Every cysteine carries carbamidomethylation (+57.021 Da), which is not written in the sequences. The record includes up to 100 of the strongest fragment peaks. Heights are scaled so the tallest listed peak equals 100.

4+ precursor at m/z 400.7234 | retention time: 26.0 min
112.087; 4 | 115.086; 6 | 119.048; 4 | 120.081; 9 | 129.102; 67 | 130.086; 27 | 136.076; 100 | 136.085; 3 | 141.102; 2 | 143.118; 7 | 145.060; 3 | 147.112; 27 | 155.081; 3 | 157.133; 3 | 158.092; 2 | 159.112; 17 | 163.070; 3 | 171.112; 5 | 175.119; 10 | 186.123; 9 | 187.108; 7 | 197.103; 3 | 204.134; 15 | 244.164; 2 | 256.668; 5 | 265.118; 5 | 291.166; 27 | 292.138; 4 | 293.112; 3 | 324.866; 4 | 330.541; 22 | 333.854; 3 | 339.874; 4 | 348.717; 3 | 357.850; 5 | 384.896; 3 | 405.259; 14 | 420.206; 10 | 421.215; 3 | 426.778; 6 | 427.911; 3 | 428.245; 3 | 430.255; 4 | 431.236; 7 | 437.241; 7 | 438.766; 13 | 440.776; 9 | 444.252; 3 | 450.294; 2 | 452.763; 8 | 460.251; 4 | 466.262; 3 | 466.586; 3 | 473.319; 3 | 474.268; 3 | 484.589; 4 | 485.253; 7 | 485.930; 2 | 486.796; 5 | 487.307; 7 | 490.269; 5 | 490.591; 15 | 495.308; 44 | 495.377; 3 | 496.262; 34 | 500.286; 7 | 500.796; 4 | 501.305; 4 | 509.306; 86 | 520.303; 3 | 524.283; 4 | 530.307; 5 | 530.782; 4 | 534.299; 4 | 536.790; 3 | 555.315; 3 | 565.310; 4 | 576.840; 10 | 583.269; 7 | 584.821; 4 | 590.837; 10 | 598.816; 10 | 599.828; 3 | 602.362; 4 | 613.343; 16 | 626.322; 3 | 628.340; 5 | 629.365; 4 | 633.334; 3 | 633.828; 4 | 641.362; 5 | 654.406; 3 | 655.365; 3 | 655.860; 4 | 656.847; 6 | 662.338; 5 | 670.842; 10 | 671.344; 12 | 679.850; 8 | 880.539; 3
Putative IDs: {"IGRNVLRAHYESGK": 0.99}
Molecular formula: C69H114N24O20 | Precursor mass error: +0.2 ppm | Share of listed intensity explained: 55% | Cleavages seen: 10 of 13 | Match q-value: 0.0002 | Observed mass: 1598.864 Da
What each peak is:
- immonium Y, 136.076
- b9^2, 509.306
- y1-18, 129.102
- y13^3, 496.262
- y1-17, 130.086
- y1, 147.112
- y3, 291.166
- y2, 204.134
- b7^2, 405.259
- y4, 420.206
- b10^2, 590.837
- y2-18, 186.123
- b8^2, 440.776
- b11^3, 437.241
- y2-17, 187.108
- b13^3, 485.253
- a2, 143.118
- y5, 583.269
- b2, 171.112
- internal-YE-28, 265.118
- b9^3, 339.874
- b9-17^2, 500.796
- y5^2, 292.138
- y9^2, 530.782
- immonium R-17, 112.087
- b11^2, 655.365
- internal-SG, 145.060
- b8, 880.539
- internal-YE, 293.112

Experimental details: Cleaved with trypsin. MS instrument: Q Exactive Plus | fragmentation: HCD.